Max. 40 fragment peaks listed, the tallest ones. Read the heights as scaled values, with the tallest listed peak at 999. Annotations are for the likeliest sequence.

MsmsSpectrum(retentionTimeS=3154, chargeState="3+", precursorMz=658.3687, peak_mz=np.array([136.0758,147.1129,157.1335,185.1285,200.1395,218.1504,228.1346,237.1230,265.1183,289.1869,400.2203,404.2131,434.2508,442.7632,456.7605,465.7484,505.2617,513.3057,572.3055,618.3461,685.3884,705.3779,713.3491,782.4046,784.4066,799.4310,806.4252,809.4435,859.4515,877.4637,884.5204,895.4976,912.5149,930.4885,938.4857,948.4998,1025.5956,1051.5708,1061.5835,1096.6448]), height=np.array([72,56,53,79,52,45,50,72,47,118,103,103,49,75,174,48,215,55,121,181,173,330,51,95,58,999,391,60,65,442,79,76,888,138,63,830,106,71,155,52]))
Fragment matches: y1 at 147.1129 | y2 at 218.1504 | y3 at 289.1869 | y4 at 404.2131 | y5 at 505.2617 | y6 at 618.3461 | y7 at 705.3779 | y8 at 806.4252 | y9 at 877.4637 | y10 at 948.4998 | y11 at 1061.5835 | b6 at 572.3055 | b7 at 685.3884 | b8 at 799.4310 | b8^2+ at 400.2203 | b9 at 912.5149 | b9^2+ at 456.7605 | b10 at 1025.5956 | b10^2+ at 513.3057 | b11 at 1096.6448 | y2-H2O at 200.1395 | y9-H2O at 859.4515 | y10-H2O at 930.4885 | y10-H2O^2+ at 465.7484 | b8-NH3 at 782.4046 | a9 at 884.5204 | internal LA-CO at 157.1335 | internal LA at 185.1285 | internal LN at 228.1346
Possible sequences:
* KLADSGLNIIAATSLTDAAK, 99%
Mods: none
Calculated mass: 1972.0841 Da
Explained intensity: 90%
Source protein: Succinate--CoA ligase [ADP-forming] subunit beta (sucC, Q7N6V5)
Neutral mass: 1972.084 Da
Order taken from the database: K1-G6

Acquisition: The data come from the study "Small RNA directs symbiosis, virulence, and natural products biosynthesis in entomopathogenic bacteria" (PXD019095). Organism: Photorhabdus laumondii. Enzyme: trypsin. Note that the instrument was Q Exactive.